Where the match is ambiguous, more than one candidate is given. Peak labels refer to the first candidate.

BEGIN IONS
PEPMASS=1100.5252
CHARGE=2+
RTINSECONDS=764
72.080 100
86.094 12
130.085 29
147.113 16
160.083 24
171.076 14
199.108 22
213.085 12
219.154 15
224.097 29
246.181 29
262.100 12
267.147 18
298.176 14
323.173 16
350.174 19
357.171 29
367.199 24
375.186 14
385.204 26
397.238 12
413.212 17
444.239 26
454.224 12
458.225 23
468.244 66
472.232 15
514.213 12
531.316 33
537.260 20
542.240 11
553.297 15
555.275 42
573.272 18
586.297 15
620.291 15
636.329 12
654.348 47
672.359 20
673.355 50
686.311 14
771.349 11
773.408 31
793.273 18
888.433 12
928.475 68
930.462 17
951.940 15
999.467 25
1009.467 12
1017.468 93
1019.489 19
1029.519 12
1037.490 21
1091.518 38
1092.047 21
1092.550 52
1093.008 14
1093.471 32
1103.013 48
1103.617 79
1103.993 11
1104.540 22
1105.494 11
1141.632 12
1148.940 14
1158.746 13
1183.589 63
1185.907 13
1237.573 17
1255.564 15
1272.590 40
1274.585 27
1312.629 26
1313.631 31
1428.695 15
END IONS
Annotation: 147.113 [y1 +K] | 246.181 [y2 +V] | 531.316 [y5 +GDL] | 928.475 [y9] | 1029.519 [y10 +T] | 1183.589 [y12 +PG] | 1312.629 [y13 +E] | 951.940 [y19^2] | 199.108 [b2 +TP] | 298.176 [b3 +V] | 385.204 [b4 +S] | 672.359 [b7 +TSV] | 773.408 [b8 +T] | 888.433 [b9 +D] | 1017.468 [b10 +E] | 1272.590 [b13 +PGT] | 130.085 [y1-NH3] | 367.199 [b4-H2O] | 468.244 [b5-H2O] | 555.275 [b6-H2O] | 654.348 [b7-H2O] | 999.467 [b10-H2O] | 1091.518 [p-H2O^2] | 375.186 [int VSTS] | 72.080 [V immonium] | 86.094 [L/I immonium] | 1313.631 [y13 13C]
Matches:
- TPVSTSVTDEPGTPGNEGDLVK [0.98]
Chemical formula: C92H150N24O38; Theoretical neutral mass: 2199.0543 Da; Mass error: -8.4 ppm; Intensity explained: 49%; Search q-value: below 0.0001; Organism: Pseudomonas putida; Measured neutral mass: 2199.036 Da; Order not shown by the fragments: T1-P2, T5-V7, P11-G12, P14-E17, G18-L20

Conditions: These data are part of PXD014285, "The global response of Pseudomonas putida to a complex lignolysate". The sample material stems from Pseudomonas putida KT2440. Experimental condition: strain: KT2440; material: cell pellet; time: 10 hours. Protease for the digest: trypsin. The measurements were made on 6550 iFunnel Q-TOF LC/MS.